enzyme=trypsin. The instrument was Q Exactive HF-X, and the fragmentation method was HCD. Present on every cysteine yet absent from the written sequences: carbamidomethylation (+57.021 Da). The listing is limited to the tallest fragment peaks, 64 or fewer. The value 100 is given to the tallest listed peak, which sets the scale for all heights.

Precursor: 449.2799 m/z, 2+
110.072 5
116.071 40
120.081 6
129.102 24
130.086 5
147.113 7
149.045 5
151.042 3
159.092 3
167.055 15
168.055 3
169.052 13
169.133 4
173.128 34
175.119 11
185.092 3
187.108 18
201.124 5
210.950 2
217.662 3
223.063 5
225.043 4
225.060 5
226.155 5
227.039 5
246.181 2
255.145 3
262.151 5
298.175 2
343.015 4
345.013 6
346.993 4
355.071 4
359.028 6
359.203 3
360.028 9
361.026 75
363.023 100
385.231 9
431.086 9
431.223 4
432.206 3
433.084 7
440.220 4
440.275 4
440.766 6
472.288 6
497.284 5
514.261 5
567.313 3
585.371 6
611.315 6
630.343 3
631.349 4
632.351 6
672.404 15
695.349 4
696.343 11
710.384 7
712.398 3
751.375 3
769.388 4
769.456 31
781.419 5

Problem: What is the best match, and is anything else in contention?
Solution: KPSLISPR [confident]

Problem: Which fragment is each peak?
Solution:
175.12: y1
226.16: b2
255.15: y2-NH3
359.20: y3
385.23: y7^2+
440.28: precursor-H2O^2+
440.77: precursor-NH3^2+
472.29: y4
585.37: y5
672.40: y6
769.46: y7